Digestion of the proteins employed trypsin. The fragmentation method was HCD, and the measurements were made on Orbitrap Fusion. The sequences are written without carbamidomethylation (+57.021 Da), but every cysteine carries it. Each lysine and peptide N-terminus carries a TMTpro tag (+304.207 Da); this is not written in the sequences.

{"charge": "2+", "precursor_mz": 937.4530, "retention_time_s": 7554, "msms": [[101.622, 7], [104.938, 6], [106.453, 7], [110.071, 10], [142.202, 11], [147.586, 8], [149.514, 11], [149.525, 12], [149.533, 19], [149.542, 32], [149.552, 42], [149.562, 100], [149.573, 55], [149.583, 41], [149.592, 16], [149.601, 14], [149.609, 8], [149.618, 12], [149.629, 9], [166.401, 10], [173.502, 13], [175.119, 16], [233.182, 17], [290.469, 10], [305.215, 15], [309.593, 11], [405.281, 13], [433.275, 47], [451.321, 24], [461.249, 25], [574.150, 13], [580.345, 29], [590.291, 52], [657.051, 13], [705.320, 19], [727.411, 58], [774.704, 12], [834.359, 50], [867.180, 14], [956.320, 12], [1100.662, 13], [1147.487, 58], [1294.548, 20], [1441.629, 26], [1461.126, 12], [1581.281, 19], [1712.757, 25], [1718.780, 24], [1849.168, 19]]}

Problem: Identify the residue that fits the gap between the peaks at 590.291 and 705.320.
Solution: The distance between the peaks is 115.029, which fits the residue mass of aspartate (D), 115.027.

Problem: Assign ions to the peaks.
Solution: 175.12: y1, 461.25: y5, 590.29: y6, 705.32: y7, 834.36: y8, 1147.49: y11, 1294.55: y12, 1441.63: y13, 433.28: b1, 580.35: b2, 727.41: b3, 405.28: a1, 305.22: whole tag

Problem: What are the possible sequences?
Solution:
* QFFPTDEDESGAAR [99%]

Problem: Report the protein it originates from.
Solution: Prolyl 4-hydroxylase subunit alpha-2 (P4ha2, Q60716), residues 123 to 136.

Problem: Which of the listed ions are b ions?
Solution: b1, b2 and b3.

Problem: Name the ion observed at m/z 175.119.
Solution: Peak m/z 175.119 -> y1: the last residue (R), charge 1+.